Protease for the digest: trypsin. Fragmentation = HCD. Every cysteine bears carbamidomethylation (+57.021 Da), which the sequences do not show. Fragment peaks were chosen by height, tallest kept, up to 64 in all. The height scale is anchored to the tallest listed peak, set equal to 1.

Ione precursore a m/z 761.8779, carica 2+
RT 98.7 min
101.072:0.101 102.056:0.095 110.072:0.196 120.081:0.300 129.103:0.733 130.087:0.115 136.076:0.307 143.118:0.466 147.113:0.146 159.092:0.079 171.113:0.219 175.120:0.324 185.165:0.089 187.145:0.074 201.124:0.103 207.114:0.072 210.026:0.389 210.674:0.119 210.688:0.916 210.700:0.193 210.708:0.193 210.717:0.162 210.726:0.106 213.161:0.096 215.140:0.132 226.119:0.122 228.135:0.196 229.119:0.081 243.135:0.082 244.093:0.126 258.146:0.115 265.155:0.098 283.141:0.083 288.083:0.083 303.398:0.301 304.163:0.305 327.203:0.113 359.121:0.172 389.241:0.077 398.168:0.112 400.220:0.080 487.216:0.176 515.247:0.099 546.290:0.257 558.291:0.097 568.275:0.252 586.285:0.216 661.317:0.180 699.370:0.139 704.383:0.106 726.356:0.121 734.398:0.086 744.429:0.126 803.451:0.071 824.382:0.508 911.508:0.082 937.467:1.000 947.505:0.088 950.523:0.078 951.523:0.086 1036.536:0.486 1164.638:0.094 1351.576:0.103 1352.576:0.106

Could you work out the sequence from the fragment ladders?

Precursor m/z 761.8779 at 2+ works out to 1521.741 Da neutral mass.

Beginning at water plus a proton (19.018), read the y ions from the C-terminus:
y1 175.120: +156.102 = R
y2 304.163: +129.043 = E
y4 546.290: +242.127 = a gap that fits E + L/I, or K + N (order open)
y5 661.317: +115.027 = D
y6 824.382: +163.065 = Y
y7 937.467: +113.085 = L/I
y8 1036.536: +99.069 = V
y9 1164.638: +128.102 = K
What remains between the final y ion and the whole peptide (MH+)? 358.11 = a gap, not read here

b series | from N-terminus | start H+ (1.007):
b? 244.093: +243.086 = a gap that fits D + Q, or E + N, or G + W (order open)
b? 359.121: +115.028 = D
b? 487.216: +128.095 = K
b? 586.285: +99.069 = V
b? 699.370: +113.085 = L/I

That gives (243.086 Da)DKVLYD(242.127 Da)ER; these steps do not settle the rest. L = Leu or Ile.

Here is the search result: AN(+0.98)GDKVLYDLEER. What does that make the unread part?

The gap of 243.086 is AN(+0.98)G, calculated 243.086.
The gap of 242.127 is LE, calculated 242.127.
Whole peptide: calculated 1521.731 Da, measured 1521.741.

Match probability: 98%
Identified fragments:
102.056 → Imm-E
136.076 → Imm-Y
175.120 → y1
244.093 → b3
288.083 → internal N(+0.98)GD
304.163 → y2
359.121 → b4
400.220 → internal GDKV
487.216 → b5
546.290 → y4
558.291 → a6
568.275 → b6-H2O
586.285 → b6
661.317 → y5
699.370 → b7
726.356 → y12²⁺
824.382 → y6
937.467 → y7
1036.536 → y8
1164.638 → y9